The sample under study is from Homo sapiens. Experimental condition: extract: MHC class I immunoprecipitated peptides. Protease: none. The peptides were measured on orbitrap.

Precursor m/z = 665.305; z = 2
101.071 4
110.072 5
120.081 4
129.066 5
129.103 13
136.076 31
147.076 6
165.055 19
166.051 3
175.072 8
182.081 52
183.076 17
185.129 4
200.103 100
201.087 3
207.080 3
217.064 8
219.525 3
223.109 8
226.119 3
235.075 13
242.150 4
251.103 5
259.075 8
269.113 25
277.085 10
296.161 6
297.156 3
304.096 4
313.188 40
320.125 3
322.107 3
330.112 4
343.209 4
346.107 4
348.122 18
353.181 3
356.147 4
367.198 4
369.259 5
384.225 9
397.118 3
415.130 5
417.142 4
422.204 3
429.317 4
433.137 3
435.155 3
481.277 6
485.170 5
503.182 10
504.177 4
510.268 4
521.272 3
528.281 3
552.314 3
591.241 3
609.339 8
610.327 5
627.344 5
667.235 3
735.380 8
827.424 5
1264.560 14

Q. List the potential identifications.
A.
- AQLAGSVAEM[Oxidation]SSY 99%

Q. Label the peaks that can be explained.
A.
182.08,y1
269.11,y2
356.15,y3
503.18,y4
200.10,b2
313.19,b3
384.23,b4
528.28,b6
627.34,b7
827.42,b9
251.10,y2-H2O
485.17,y4-H2O
183.08,b2-NH3
296.16,b3-NH3
367.20,b4-NH3
510.27,b6-H2O
609.34,b7-H2O
610.33,b7-NH3
129.07,AG internal
147.08,SS-CO internal
175.07,SS internal
185.13,LA internal
201.09,AE internal
207.08,M[Oxidation]S-CO internal
217.06,M[Oxidation]S-H2O internal
235.08,M[Oxidation]S internal
242.15,QL internal
259.08,EM[Oxidation]-H2O internal
277.09,EM[Oxidation] internal
304.10,M[Oxidation]SS-H2O internal
322.11,M[Oxidation]SS internal
330.11,AEM[Oxidation]-H2O internal
348.12,AEM[Oxidation] internal
435.16,AEM[Oxidation]S internal
101.07,imm Q
136.08,imm Y